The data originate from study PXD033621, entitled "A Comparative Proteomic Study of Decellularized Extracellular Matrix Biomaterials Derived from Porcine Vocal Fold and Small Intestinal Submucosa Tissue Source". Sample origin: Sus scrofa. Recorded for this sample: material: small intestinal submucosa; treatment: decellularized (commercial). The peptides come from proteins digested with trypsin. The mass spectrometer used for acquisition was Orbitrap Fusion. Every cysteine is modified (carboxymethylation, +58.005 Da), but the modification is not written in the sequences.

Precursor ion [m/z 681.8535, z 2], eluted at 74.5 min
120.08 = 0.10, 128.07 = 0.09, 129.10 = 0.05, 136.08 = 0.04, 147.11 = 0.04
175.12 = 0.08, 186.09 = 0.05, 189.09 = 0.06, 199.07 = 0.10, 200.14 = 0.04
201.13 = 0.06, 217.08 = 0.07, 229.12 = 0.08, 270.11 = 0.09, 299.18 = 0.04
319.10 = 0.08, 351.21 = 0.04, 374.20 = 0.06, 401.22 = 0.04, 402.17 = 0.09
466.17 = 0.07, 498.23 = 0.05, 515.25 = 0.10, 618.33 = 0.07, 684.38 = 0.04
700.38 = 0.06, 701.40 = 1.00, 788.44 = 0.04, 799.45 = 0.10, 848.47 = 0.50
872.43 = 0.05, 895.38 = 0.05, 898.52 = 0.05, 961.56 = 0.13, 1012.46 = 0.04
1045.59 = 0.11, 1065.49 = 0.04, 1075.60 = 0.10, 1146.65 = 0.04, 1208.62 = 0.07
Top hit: DTANLFPQTSLR [99%]
Modifications: none
Explained intensity: 69%
Cleavages seen: 6 of 11
Fragment ions:
y6	701.40
y7	848.47
y8	961.56
y9	1075.60
imm. F	120.08
b5	515.25
b2-H2O	199.07
b3-H2O	270.11
b4	402.17
y1	175.12
b2	217.08
a2	189.09
internal SL	201.13
b5-NH3	498.23
internal AN	186.09
y6-NH3	684.38
y6^2	351.21
y10	1146.65
internal ANL	299.18